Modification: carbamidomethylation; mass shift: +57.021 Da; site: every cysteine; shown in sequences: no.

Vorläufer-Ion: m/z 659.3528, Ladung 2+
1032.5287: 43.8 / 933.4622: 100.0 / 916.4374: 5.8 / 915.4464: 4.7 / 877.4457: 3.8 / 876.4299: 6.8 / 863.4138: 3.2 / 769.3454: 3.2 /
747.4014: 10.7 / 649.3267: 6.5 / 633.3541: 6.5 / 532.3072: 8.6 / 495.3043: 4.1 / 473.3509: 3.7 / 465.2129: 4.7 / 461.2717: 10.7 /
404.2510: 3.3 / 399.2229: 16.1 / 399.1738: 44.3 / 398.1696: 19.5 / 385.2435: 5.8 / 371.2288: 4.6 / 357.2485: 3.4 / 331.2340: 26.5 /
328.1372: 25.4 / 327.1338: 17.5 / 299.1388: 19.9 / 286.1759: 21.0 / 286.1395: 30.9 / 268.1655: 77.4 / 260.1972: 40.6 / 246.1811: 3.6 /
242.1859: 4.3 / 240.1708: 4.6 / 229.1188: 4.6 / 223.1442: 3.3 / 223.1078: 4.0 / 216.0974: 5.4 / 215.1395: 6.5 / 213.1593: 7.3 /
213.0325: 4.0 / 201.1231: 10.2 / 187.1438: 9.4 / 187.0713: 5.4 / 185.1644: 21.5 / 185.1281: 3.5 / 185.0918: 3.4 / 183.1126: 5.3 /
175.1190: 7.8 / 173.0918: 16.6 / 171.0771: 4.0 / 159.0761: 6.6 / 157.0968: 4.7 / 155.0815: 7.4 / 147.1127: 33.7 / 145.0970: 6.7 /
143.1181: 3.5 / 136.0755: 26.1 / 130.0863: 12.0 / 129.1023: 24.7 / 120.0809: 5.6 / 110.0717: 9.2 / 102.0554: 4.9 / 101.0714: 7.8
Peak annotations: y1 +K 147.1127, y2 +V 246.1811, y4 +GT 404.2510, y5 +G 461.2717, y6 +A 532.3072, y7 +T 633.3541, y8 +N 747.4014, y10 +GE 933.4622, y11 +V 1032.5287, b2 +AT 173.0918, b3 +I 286.1759, b4 +V 385.2435, y1-H2O 129.1023, y1-NH3 130.0863, y10-H2O 915.4464, y10-NH3 916.4374, b2-H2O 155.0815, b3-H2O 268.1655, a2 145.0970, a4 357.2485, internal VG 157.0968, internal GT 159.0761, internal TV-H2O 183.1126, internal IV-CO 185.1644, internal GE 187.0713, internal TI-CO 187.1438, internal TV 201.1231, internal IV 213.1593, internal TI 215.1395, internal NT 216.0974, internal VGE 286.1395, internal TIVG 371.2288, internal IVGE 399.2229, imm. E 102.0554
Candidate peptides:
* ATIVGENTAGGTVK (99%)
Modified residues: none | Precursor mass error: -1.9 ppm | Intensity explained: 63% | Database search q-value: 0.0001 | Protein: Retinol-binding protein 3 isoform X1 (rbp3, A0AC58GUV7) | Neutral mass: 1316.691 Da

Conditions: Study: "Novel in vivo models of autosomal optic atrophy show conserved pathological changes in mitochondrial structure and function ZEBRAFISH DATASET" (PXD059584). Sample organism: Danio rerio. Sample conditions: material: larval heads. Cleavage enzyme: trypsin. Instrument for these spectra: Q Exactive. These are deconvoluted peaks, so an ion of higher charge, the precursor included, can appear at its 1+ m/z.